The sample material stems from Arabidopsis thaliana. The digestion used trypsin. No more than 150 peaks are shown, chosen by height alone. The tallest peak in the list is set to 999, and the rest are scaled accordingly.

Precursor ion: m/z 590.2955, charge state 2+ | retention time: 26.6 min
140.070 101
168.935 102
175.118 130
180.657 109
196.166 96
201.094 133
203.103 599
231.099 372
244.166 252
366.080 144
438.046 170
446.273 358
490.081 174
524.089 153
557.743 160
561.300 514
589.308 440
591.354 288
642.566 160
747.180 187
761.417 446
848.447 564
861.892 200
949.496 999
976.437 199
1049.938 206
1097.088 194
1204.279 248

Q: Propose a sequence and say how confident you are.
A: TETSSIDASIR (confident)

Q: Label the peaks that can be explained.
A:
y9	949.496
a2	203.103
y8	848.447
y5	561.300
y7	761.417
b2	231.099
y4	446.273
y1	175.118